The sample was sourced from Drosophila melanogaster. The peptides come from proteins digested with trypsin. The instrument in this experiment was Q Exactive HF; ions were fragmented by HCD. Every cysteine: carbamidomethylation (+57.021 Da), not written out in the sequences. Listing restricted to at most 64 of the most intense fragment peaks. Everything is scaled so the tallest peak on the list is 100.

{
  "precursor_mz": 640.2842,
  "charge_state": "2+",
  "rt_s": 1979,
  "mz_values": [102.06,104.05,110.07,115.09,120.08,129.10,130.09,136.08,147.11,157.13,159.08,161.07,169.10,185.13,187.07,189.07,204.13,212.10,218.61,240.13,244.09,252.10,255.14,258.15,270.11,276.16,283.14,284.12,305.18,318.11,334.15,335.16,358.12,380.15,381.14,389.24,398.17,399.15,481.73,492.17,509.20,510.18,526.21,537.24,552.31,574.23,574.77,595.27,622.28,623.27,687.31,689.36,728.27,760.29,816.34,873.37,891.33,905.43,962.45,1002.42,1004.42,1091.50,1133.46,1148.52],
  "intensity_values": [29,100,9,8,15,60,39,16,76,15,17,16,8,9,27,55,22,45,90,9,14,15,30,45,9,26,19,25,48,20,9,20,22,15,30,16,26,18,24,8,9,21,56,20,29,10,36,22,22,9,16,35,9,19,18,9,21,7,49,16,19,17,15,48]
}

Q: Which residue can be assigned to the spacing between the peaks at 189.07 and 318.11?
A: A difference of 129.04 is observed; it matches glutamate (E), residue mass 129.04.

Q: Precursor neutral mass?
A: It is 1278.554 Da, since (m/z − 1.00728) × 2 gives that value.

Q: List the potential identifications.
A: MGEGSEHYIEK (0.99)

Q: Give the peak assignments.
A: [(102.06, "imm. E"), (104.05, "imm. M"), (110.07, "imm. H"), (129.10, "y1-H2O"), (130.09, "y1-NH3"), (136.08, "imm. Y"), (147.11, "y1"), (159.08, "int GE-CO"), (161.07, "a2"), (187.07, "int GE"), (189.07, "b2"), (244.09, "int GEG"), (258.15, "y2-H2O"), (276.16, "y2"), (318.11, "b3"), (389.24, "y3"), (481.73, "y8++"), (537.24, "y9-H2O++"), (552.31, "y4"), (574.77, "y10++"), (689.36, "y5"), (728.27, "b7"), (891.33, "b8"), (905.43, "y7"), (962.45, "y8"), (1004.42, "b9"), (1091.50, "y9"), (1133.46, "b10"), (1148.52, "y10")]